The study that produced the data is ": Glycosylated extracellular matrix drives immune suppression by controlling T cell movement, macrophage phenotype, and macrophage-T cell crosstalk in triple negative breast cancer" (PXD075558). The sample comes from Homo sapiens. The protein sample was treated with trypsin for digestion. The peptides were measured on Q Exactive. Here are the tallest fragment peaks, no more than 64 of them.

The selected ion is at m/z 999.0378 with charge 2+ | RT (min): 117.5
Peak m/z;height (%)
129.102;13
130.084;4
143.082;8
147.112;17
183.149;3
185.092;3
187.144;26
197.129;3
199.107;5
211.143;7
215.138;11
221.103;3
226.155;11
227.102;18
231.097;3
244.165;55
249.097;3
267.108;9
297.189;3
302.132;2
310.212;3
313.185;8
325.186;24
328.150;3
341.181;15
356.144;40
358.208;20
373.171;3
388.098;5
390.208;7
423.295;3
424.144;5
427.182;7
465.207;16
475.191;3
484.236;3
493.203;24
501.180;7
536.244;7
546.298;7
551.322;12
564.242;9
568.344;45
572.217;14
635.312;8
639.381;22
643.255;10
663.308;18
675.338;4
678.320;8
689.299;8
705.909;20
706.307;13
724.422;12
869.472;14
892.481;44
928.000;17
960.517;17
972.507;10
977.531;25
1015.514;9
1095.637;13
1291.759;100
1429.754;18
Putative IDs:
* [+43.0058]-VAPEEHPVLLTEAPLNPK [0.90]
Modifications: carbamylation on the N-terminus
Matched intensity: 73%
Labelled peaks: y1-H2O at 129.10 | y1-NH3 at 130.08 | b1 at 143.08 | y1 at 147.11 | int. PL-CO at 183.15 | int. LT-CO at 187.14 | int. PV at 197.13 | int. PE-CO at 199.11 | int. PL at 211.14 | int. LT at 215.14 | y2-H2O at 226.16 | int. PE at 227.10 | int. TE at 231.10 | y2 at 244.17 | int. EH-H2O at 249.10 | int. EH at 267.11 | int. TEA at 302.13 | int. PVL at 310.21 | int. PLN at 325.19 | y3-NH3 at 341.18 | int. PEE at 356.14 | y3 at 358.21 | int. PVLL at 423.30 | int. APEE at 427.18 | int. PEEH at 493.20 | y5-NH3 at 551.32 | y5 at 568.34 | y6 at 639.38 | a6 at 678.32 | y13-H2O++ at 705.91 | b6 at 706.31 | y8 at 869.47 | y16++ at 892.48 | y17++ at 928.00 | b9 at 1015.51 | y10 at 1095.64 | y12 at 1291.76